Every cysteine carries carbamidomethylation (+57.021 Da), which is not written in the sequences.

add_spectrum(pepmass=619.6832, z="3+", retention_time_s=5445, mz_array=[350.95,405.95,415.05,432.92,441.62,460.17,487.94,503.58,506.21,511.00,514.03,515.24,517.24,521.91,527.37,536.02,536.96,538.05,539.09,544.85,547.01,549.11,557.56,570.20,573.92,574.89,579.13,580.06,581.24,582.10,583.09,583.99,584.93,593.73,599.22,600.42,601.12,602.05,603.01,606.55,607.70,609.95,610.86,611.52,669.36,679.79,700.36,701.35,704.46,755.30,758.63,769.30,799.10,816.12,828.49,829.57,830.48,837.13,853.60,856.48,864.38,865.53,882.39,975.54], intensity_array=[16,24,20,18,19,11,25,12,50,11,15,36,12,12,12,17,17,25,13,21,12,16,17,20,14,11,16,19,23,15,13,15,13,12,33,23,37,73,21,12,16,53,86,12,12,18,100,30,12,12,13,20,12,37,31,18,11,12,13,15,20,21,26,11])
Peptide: EPPQFVALFQPMVILK
How sure: 99%
Share of listed intensity explained: 32%; Cleavages seen: 6 of 15; Measured neutral mass: 1856.028 Da
Peak assignments:
506.21 → b9-H2O++
515.24 → b9++
544.85 → y9++
581.24 → b5-H2O
599.22 → b5
700.36 → y6
701.35 → y6 M+1
769.30 → b7
816.12 → y14++
828.49 → y7
829.57 → y7 M+1
864.38 → y15++ or b8-H2O
882.39 → b8
975.54 → y8

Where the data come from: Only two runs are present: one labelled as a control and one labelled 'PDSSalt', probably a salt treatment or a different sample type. The sample was digested using trypsin. The fragmentation method was CID. MS2 resolution: low (0.5 m/z tolerance).